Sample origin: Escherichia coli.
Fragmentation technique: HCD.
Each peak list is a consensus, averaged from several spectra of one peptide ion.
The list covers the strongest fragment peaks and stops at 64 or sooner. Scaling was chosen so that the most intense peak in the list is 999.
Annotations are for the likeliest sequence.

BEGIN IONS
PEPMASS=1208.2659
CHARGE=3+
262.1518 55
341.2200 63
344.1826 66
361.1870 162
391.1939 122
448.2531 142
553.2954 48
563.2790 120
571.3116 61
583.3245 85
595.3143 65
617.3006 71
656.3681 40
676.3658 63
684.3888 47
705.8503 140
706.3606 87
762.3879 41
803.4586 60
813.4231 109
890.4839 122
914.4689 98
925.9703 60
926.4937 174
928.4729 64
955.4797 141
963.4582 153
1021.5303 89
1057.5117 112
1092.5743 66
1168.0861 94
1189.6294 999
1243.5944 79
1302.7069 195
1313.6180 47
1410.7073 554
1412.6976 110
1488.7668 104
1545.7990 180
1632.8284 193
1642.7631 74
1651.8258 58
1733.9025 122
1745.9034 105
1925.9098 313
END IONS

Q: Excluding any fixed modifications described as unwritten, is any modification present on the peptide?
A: Modifications to report: none.

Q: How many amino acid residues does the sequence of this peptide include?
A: 33 residues in total.

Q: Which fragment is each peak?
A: 262.1518 -> y(2), 448.2531 -> y(4), 563.2790 -> y(5), 676.3658 -> y(6), 890.4839 -> y(8), 1021.5303 -> y(9), 1092.5743 -> y(10), 1189.6294 -> y(11), 595.3143 -> y(11) 2+, 1302.7069 -> y(12), 1488.7668 -> y(14), 1545.7990 -> y(15), 1632.8284 -> y(16), 1745.9034 -> y(17), 1412.6976 -> y(26) 2+, 341.2200 -> b(3), 571.3116 -> b(5), 684.3888 -> b(6), 928.4729 -> b(8), 1057.5117 -> b(9), 1243.5944 -> b(10), 914.4689 -> y(18)-NH3 2+, 553.2954 -> b(5)-H2O, 1313.6180 -> b(11)-NH3, 344.1826 -> internal TEI

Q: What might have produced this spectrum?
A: VIQTEIDEEWSIGDYVLSGGELPAMTLIDSVSR
Chance of being right: 99%

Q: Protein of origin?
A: tRNA (guanine-N(1)-)-methyltransferase (trmD, P0A873), residues 122 to 154.

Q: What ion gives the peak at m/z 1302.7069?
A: That peak, m/z 1302.7069, is y(12): the last 12 residues (LPAMTLIDSVSR), charge 1+.

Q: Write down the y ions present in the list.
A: y2, y4, y5, y6, y8, y9, y10, y11, y12, y14, y15, y16, y17 and y26.